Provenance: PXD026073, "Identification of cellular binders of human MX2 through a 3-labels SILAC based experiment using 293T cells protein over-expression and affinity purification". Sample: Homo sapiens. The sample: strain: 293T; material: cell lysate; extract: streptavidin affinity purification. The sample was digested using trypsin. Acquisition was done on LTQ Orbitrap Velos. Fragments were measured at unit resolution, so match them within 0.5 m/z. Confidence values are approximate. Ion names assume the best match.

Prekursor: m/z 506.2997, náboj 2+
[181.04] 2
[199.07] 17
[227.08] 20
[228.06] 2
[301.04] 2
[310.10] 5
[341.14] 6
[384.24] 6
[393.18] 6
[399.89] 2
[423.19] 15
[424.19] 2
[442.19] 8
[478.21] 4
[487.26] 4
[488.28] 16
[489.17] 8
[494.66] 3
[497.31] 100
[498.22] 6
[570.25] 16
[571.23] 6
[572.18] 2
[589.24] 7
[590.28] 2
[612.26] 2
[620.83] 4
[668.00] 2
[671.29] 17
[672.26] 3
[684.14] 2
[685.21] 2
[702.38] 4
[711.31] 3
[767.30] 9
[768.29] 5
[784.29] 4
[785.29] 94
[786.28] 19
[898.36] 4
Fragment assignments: 181.04 is y1 | 199.07 is a2 | 227.08 is b2 | 310.10 is y2 | 341.14 is b3 | 393.18 is y6++ | 423.19 is y3 | 442.19 is b4 | 497.31 is p-H2O++ | 570.25 is y4 | 589.24 is b5 | 590.28 is b5 isotope | 671.29 is y5 | 672.26 is y5 isotope | 702.38 is b6 | 767.30 is y6-H2O | 785.29 is y6 | 786.28 is y6 isotope | 898.36 is y7
Likeliest peptide: LLNTFLER(+6.02), 99%
Chemical formula: C40[13C]6H76N12O13
Precursor mass error: -0.8 ppm
Bond coverage: 7 of 7
From protein: Cytoplasmic dynein 1 heavy chain 1 (DYNC1H1, Q14204)
Position in protein: 4264-4271
Species: Homo sapiens
Observed mass: 1010.585 Da
Order not fixed by the main ion series: none